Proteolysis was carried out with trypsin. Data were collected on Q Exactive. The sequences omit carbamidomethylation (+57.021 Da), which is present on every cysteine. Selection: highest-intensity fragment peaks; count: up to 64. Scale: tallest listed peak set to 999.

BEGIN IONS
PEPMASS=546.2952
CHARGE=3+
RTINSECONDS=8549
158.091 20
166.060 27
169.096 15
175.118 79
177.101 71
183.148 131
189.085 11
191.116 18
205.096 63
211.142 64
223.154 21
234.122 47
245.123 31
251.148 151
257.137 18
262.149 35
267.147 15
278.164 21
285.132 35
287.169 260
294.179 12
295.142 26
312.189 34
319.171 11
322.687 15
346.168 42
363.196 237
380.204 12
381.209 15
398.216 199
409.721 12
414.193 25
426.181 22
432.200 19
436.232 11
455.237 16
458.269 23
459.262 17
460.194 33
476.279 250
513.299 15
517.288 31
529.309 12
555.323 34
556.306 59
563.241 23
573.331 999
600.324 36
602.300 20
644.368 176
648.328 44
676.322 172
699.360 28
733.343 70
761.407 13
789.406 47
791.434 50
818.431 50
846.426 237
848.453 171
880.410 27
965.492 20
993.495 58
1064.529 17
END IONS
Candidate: LHFFMLGFAPLTSR (99%)
Modifications: none
Molecular formula: C79H117N19O17S
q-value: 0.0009
Order taken from the database: L1-H2, F4-M5
What each peak is:
573.331  y5
287.169  y5(2+)
476.279  y4
846.426  b7
363.196  y3
398.216  b3
644.368  y6
676.322  b5
848.453  y8
251.148  b2
183.148  internal PL-CO
175.118  y1
177.101  internal GF-CO
211.142  internal PL
205.096  internal GF
556.306  y5-NH3
993.495  b8
791.434  y7
818.431  a7
789.406  b6
648.328  a5
346.168  y3-NH3
285.132  internal HF
262.149  y2
555.323  y5-H2O
312.189  internal PLT
245.123  y2-NH3
295.142  internal FF
563.241  internal HFFM
458.269  y4-H2O
426.181  internal FFM
278.164  y5-H2O(2+)
223.154  a2
965.492  a8
158.091  y1-NH3
432.200  internal HFF
257.137  internal HF-CO
1064.529  b9
267.147  internal FF-CO
322.687  y6(2+)
169.096  internal AP
761.407  a6
380.204  b3-H2O
294.179  internal PLT-H2O
189.085  internal TS